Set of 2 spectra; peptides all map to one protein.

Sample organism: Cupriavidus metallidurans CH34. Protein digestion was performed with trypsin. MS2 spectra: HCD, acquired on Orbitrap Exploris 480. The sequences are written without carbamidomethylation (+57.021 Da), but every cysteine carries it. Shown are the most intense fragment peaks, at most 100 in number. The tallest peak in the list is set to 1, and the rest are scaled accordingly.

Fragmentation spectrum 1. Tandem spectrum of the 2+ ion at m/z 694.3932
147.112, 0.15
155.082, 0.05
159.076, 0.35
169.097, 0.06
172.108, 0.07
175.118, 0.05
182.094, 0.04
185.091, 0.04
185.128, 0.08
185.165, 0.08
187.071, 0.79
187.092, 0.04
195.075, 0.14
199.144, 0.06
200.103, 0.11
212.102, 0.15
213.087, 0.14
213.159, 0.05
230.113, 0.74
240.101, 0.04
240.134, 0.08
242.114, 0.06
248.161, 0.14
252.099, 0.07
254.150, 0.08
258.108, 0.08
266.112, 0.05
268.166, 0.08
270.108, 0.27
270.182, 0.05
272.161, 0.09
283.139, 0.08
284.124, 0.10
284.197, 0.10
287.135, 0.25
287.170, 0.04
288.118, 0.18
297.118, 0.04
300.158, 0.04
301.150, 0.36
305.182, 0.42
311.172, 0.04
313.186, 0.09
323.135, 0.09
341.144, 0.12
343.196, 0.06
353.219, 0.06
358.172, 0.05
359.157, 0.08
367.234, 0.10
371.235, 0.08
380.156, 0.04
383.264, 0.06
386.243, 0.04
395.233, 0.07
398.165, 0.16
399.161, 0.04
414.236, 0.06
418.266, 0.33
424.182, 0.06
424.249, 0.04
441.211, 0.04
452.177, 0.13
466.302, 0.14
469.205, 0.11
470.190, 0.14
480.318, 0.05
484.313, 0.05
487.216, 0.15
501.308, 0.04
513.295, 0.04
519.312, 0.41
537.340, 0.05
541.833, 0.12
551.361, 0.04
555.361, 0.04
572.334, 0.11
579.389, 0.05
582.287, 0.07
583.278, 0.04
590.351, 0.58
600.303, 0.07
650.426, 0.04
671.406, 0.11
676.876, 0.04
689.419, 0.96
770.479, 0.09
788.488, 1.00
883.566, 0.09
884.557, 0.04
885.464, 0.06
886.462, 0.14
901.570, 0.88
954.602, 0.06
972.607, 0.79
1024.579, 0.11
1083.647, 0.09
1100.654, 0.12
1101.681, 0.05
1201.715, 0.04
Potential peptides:
1) GETQALVVATLGTK (99%)
Matched peaks: y1 (147.112) | y2 (248.161) | y3 (305.182) | y4 (418.266) | y5 (519.312) | y6 (590.351) | y7 (689.419) | y8 (788.488) | y9 (901.570) | y10 (972.607) | y12 (1201.715) | b2 (187.071) | b3 (288.118) | b5 (487.216) | b6 (600.303) | y3-H2O (287.170) | y6-H2O (572.334) | y7-H2O (671.406) | y8-H2O (770.479) | y9-H2O (883.566) | y10-H2O (954.602) | y11-NH3 (1083.647) | y11-H2O++ (541.833) | b3-H2O (270.108) | b4-H2O (398.165) | b5-H2O (469.205) | b5-NH3 (470.190) | b6-H2O (582.287) | a2 (159.076) | int. QA-CO (172.108) | int. AL (185.128) | int. LV-CO (185.165) | int. VV (199.144) | int. QA (200.103) | int. TQ-H2O (212.102) | int. LV (213.159) | int. TQ (230.113) | int. VAT-H2O (254.150) | int. VVA (270.182) | int. VAT (272.161) | int. TQA-H2O (283.139) | int. ALV (284.197) | int. TQA (301.150) | int. QAL (313.186) | int. ETQ-H2O (341.144) | int. ATLG (343.196) | int. ETQ (359.157) | int. ALVV (383.264) | int. TQAL (414.236)

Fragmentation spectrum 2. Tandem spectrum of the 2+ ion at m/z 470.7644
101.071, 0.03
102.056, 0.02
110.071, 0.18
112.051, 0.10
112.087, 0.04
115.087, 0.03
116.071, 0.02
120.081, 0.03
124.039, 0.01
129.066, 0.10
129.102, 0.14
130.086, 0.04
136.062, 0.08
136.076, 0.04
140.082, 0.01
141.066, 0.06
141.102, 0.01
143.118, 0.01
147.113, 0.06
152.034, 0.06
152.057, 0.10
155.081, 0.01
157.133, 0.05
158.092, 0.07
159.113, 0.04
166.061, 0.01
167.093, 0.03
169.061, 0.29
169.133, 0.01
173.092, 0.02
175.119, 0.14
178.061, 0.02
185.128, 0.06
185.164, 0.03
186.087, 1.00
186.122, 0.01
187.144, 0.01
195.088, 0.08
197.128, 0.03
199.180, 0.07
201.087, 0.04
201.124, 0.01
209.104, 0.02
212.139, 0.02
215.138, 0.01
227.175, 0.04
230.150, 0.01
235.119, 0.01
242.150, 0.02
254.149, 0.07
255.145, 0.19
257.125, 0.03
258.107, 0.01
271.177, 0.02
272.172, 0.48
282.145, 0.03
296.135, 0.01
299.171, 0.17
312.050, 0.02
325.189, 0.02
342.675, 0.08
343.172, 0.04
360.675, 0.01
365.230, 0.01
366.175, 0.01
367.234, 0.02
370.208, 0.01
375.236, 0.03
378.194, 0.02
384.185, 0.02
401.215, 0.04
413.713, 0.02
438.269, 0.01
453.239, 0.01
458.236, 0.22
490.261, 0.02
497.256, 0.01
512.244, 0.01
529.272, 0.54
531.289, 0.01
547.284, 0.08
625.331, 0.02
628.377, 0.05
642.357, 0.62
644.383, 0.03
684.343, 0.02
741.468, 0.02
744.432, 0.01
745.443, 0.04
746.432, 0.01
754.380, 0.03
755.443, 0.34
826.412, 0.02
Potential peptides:
1) GQILAGEPR (99%)
Matched peaks: y1 (175.119) | y2 (272.172) | y3 (401.215) | y4 (458.236) | y5 (529.272) | y6 (642.357) | y7 (755.443) | b2 (186.087) | b3 (299.171) | y2-NH3 (255.145) | y3-NH3 (384.185) | y5-NH3 (512.244) | y6-NH3 (625.331) | b2-NH3 (169.061) | b3-NH3 (282.145) | a2 (158.092) | a3 (271.177) | int. AG (129.066) | int. LA-CO (157.133) | int. LA (185.128) | int. IL-CO (199.180) | int. IL (227.175) | int. QI (242.150) | int. AGE (258.107) | immonium Q (101.071) | immonium E (102.056) | immonium R-NH3 (112.087)

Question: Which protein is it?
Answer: Polyribonucleotide nucleotidyltransferase (pnp, Q1LPW7).

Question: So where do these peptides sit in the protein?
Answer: GQILAGEPR (309-317), GETQALVVATLGTK (348-361).

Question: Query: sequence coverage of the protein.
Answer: They cover 23 of 725 residues (3%).